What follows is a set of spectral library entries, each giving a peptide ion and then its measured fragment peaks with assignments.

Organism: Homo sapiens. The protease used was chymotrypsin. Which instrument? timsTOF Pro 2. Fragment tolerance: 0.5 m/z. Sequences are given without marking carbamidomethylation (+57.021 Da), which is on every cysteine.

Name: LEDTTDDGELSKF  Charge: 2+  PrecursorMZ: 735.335
215.17 : 30 "a2",
216.17 : 18,
243.17 : 29 "b2",
294.22 : 24 "y2",
299.19 : 17,
329.25 : 19,
358.19 : 84 "b3",
381.25 : 28 "y3",
382.24 : 23,
387.21 : 19,
441.23 : 38 "b4-H2O",
459.24 : 36 "b4",
460.25 : 16,
494.32 : 49 "y4",
524.27 : 21,
542.27 : 52 "b5-H2O",
549.76 : 16,
572.76 : 16,
584.28 : 39,
584.79 : 23,
599.74 : 17,
601.30 : 34,
601.79 : 17,
605.79 : 38,
625.77 : 18,
625.82 : 16,
627.80 : 30,
644.31 : 22,
644.82 : 16,
656.41 : 17,
670.29 : 26,
671.33 : 18,
671.99 : 17,
679.82 : 30,
680.38 : 63 "y6",
681.38 : 17 "y6 13C",
717.34 : 18,
717.84 : 18,
718.34 : 30,
726.35 : 51 "precursor-H2O++",
726.85 : 54,
727.40 : 19,
737.41 : 22,
761.37 : 17,
772.31 : 23 "b7-H2O",
795.40 : 22 "y7",
847.34 : 22 "b8",
910.41 : 100 "y8",
911.98 : 21,
927.43 : 17,
958.36 : 28 "b9-H2O",
1011.46 : 92 "y9",
1012.46 : 43 "y9 13C",
1071.45 : 16 "b10-H2O",
1087.43 : 20,
1089.45 : 20 "b10",
1112.50 : 44 "y10",
1113.50 : 33 "y10 13C",
1176.46 : 20 "b11",
1178.47 : 16,
1209.49 : 19 "y11-H2O",
1227.51 : 92 "y11",
1228.52 : 89 "y11 13C",
1229.52 : 29
Confidence in the match: 0.99

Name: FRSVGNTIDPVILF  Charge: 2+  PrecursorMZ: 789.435
279.21 : 23 "y2",
310.24 : 13,
392.29 : 21 "y3",
423.33 : 11,
457.27 : 7,
468.31 : 27,
483.24 : 7,
489.79 : 8,
490.31 : 9 "b4",
495.78 : 12 "b9++",
533.73 : 11,
535.78 : 7,
538.35 : 7,
544.30 : 28 "b10++",
544.80 : 25,
545.31 : 10,
552.82 : 7,
563.82 : 7,
579.84 : 20,
580.34 : 13,
584.84 : 16,
585.33 : 20,
585.39 : 8,
588.40 : 13 "y5",
593.37 : 8,
593.83 : 100 "b11++",
594.34 : 54,
594.84 : 9,
627.87 : 8,
636.37 : 9,
636.88 : 20,
637.38 : 9,
641.37 : 16,
641.86 : 10,
641.87 : 15,
642.38 : 8,
650.37 : 53 "b12++",
650.88 : 77,
651.38 : 18,
652.39 : 14,
658.89 : 11,
684.78 : 8,
696.32 : 9,
697.32 : 11,
697.91 : 10,
703.42 : 13 "y6",
706.91 : 18 "b13++ or y13-H2O++",
707.42 : 42,
707.92 : 13,
747.13 : 9,
762.39 : 12 "b7",
779.17 : 8,
830.46 : 8,
875.48 : 22 "b8",
876.48 : 17,
990.49 : 48 "b9",
991.50 : 21 "b9 13C",
992.51 : 7,
1016.22 : 7,
1186.60 : 32 "b11",
1187.60 : 30,
1188.60 : 11,
1299.67 : 29 "b12",
1300.68 : 12 "b12 13C"
Confidence in the match: 0.99

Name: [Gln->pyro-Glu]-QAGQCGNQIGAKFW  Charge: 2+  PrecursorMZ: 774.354
257.19 : 12,
330.22 : 12,
343.18 : 12,
352.20 : 35 "y2",
368.18 : 23 "b4",
376.27 : 12,
382.19 : 14,
404.26 : 25,
417.25 : 11,
436.20 : 12,
480.29 : 54 "y3",
485.23 : 11,
487.26 : 14,
521.29 : 12,
528.22 : 28 "b5",
529.22 : 17,
529.29 : 11,
543.23 : 12,
551.32 : 12 "y4",
551.75 : 10,
556.24 : 11,
567.32 : 17 "b6-H2O",
570.70 : 11,
582.30 : 10,
586.31 : 10,
589.24 : 10,
590.80 : 11 "y10++",
598.65 : 13,
608.34 : 100 "y5",
609.26 : 10 "y5 13C",
609.34 : 29,
610.28 : 17,
618.34 : 11,
642.32 : 10,
643.36 : 10,
655.28 : 11,
658.34 : 11,
683.84 : 16,
690.17 : 10,
690.41 : 13,
699.27 : 16 "b7",
711.35 : 10,
716.29 : 16,
720.36 : 15,
721.42 : 49 "y6",
757.35 : 18,
758.35 : 10,
787.39 : 11,
810.29 : 18 "b8-NH3",
813.37 : 11,
827.31 : 66 "b8",
827.34 : 16,
828.32 : 34,
829.32 : 34,
846.67 : 19,
861.37 : 11,
895.38 : 18,
923.37 : 12 "b9-NH3",
940.39 : 44 "b9",
941.39 : 29 "b9 13C",
999.41 : 10,
1020.52 : 23 "y9",
1021.54 : 11 "y9 13C",
1051.42 : 16 "b11-NH3"
Confidence in the match: 0.99

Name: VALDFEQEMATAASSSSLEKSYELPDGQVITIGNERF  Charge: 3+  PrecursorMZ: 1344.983
239.21 : 15,
399.25 : 20 "b4",
546.32 : 16 "b5",
565.30 : 21 "y4",
622.32 : 100 "y5",
623.31 : 33 "y5 13C",
676.36 : 45,
712.41 : 14,
723.38 : 23,
723.40 : 35 "y13++",
723.89 : 17,
724.38 : 20,
724.87 : 14,
735.40 : 45 "y6",
736.40 : 28,
780.42 : 15,
803.39 : 14 "b7",
803.42 : 14,
819.36 : 28 "y7-NH3",
836.44 : 52 "y7",
837.44 : 55,
838.43 : 14,
844.43 : 17 "y15++",
932.43 : 30 "b8",
949.52 : 20 "y8",
970.00 : 14,
1034.01 : 15,
1034.03 : 19 "y18++",
1041.99 : 13,
1048.57 : 16 "y9 or b20++",
1198.58 : 18 "y21++",
1202.43 : 34,
1212.87 : 21,
1221.12 : 21,
1238.01 : 14,
1238.03 : 17 "b23++",
1240.04 : 21,
1285.61 : 18 "y23++ or b24-H2O++",
1288.59 : 15 "b12-H2O or y35+++",
1289.24 : 16,
1290.26 : 25 "b36+++",
1290.60 : 13,
1294.58 : 33,
1295.08 : 34 "b24++",
1295.58 : 32,
1296.07 : 24,
1312.26 : 15 "y36+++",
1322.60 : 16,
1329.12 : 32 "y24++",
1329.63 : 32,
1333.22 : 25,
1337.04 : 28,
1339.62 : 23,
1339.96 : 64,
1340.62 : 18,
1347.02 : 16,
1347.28 : 27,
1347.84 : 14,
1348.55 : 17 "y12",
1399.66 : 13,
1400.14 : 15 "y26++",
1450.16 : 19 "y27++",
1552.70 : 14,
1697.24 : 13
Confidence in the match: 0.99

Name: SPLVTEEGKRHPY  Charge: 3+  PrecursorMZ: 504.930
211.18 : 4,
279.17 : 15 "y2",
298.21 : 14 "b3",
369.28 : 4,
379.24 : 10,
379.74 : 3,
397.28 : 9 "b4",
401.91 : 4,
443.60 : 6,
443.76 : 7,
454.94 : 4,
461.28 : 6,
470.27 : 5,
470.60 : 4,
473.27 : 3,
475.95 : 100 "y12+++",
476.28 : 69,
476.62 : 34,
476.95 : 8,
498.96 : 9 "precursor-H2O+++",
499.28 : 17,
508.28 : 11 "y8++",
508.78 : 5,
525.81 : 4,
549.80 : 5,
558.80 : 71 "y9++",
559.30 : 47,
559.80 : 16,
560.84 : 4,
564.32 : 4,
572.32 : 7 "y4",
574.34 : 4,
576.65 : 3,
583.34 : 5,
585.83 : 4,
593.99 : 3,
596.33 : 3,
604.86 : 5,
608.33 : 80 "y10++",
608.83 : 54,
609.34 : 20,
609.83 : 10,
617.85 : 8 "b11++",
618.35 : 7,
635.33 : 5,
643.36 : 5,
655.86 : 3,
656.38 : 4,
664.87 : 97 "y11++",
665.37 : 90,
665.87 : 39,
666.38 : 9,
675.88 : 3,
676.89 : 4,
713.39 : 9 "y12++",
713.89 : 13,
714.39 : 6,
757.42 : 12 "y6",
758.42 : 5 "y6 13C",
838.42 : 7,
895.49 : 4,
937.48 : 7,
938.50 : 3,
1116.52 : 4 "y9"
Confidence in the match: 0.99